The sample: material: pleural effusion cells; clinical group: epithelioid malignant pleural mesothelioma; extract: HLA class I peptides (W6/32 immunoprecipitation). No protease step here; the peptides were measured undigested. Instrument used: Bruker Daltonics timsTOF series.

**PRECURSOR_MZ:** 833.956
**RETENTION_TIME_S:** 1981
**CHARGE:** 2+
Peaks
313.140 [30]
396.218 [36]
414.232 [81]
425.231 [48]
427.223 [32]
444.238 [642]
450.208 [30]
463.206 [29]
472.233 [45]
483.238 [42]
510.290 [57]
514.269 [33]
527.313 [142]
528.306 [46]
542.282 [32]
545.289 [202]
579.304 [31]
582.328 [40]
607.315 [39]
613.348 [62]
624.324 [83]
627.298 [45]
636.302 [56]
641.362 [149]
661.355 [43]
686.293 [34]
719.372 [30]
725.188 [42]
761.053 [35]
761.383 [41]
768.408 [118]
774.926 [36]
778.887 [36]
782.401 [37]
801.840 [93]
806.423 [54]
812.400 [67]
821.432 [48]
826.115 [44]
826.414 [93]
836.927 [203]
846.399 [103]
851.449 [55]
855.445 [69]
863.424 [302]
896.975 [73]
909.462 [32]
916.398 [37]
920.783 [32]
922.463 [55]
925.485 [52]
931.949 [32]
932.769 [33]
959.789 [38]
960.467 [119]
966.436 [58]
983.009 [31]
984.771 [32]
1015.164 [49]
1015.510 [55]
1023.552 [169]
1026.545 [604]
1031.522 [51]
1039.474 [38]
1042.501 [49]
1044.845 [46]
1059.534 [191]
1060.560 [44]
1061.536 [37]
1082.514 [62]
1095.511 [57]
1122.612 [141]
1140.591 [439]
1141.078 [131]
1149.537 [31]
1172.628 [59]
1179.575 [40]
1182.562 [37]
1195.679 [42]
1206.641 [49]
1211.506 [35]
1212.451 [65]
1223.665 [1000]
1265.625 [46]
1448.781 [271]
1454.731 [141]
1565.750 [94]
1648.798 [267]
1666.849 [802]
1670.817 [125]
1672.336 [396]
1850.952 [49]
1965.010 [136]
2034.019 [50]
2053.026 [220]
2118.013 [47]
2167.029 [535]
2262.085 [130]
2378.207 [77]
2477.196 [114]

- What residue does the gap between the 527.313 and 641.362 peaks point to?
  Spacing 114.049 -> asparagine (N), residue mass 114.043.

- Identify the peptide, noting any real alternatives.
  {"LVSNLNPERVTPQSL": "99%"}

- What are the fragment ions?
  444.238 y4, 545.289 y5, 1026.545 y9, 1140.591 y10, 1454.731 y13, 414.232 b4, 527.313 b5, 641.362 b6, 1023.552 b9, 1122.612 b10, 1223.665 b11, 1448.781 b13, 768.408 b14++, 427.223 y4-NH3, 719.372 y13-NH3++, 396.218 b4-H2O, 510.290 b5-NH3, 624.324 b6-NH3, 1206.641 b11-NH3, 1195.679 a11

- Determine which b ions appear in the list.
  b4, b5, b6, b9, b10, b11, b13 and b14.